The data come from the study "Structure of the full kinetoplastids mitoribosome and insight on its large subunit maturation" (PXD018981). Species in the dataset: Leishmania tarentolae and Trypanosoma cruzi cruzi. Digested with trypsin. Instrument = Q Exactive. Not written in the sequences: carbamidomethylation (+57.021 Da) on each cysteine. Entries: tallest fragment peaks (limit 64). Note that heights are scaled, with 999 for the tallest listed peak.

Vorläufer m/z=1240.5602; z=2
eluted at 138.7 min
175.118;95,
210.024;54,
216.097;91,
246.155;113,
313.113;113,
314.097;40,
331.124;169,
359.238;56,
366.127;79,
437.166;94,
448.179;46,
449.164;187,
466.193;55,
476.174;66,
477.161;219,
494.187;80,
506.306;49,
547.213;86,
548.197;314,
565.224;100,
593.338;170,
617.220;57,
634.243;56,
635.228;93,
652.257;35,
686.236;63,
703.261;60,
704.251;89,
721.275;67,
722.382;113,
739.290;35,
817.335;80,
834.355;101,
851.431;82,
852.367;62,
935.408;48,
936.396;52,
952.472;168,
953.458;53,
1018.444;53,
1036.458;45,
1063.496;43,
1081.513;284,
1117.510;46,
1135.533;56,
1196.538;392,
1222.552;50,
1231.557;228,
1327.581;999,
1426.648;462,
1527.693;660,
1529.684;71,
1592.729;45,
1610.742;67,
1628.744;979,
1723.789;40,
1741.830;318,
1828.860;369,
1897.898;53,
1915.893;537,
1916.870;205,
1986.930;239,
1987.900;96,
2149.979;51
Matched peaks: 175.118 y1 | 246.155 y2 | 359.238 y3 | 506.306 y4 | 593.338 y5 | 722.382 y6 | 851.431 y7 | 952.472 y8 | 1081.513 y9 | 1196.538 y10 | 1327.581 y11 | 1426.648 y12 | 1527.693 y13 | 1628.744 y14 | 1741.830 y15 | 1828.860 y16 | 1915.893 y17 | 1986.930 y18 | 2149.979 y19 | 216.097 b2 | 331.124 b3 | 494.187 b4 | 565.224 b5 | 652.257 b6 | 739.290 b7 | 852.367 b8 | 1063.496 y9-H2O | 1610.742 y14-H2O | 1897.898 y17-H2O | 313.113 b3-H2O | 314.097 b3-NH3 | 476.174 b4-H2O | 477.161 b4-NH3 | 547.213 b5-H2O | 548.197 b5-NH3 | 634.243 b6-H2O | 635.228 b6-NH3 | 721.275 b7-H2O | 834.355 b8-H2O | 935.408 b9-H2O | 936.396 b9-NH3 | 1036.458 b10-H2O | 1135.533 b11-H2O | 466.193 a4 | 1231.557 parent-H2O++ | 366.127 internal SDY | 437.166 internal SDYA
Assignment: QSDYASSLTTVMDETEESFIAR - 99%
Mods: none
Mass error: -0.1 ppm
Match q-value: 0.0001
Neutral mass: 2479.106 Da
Order not shown by the fragments: Q1-S2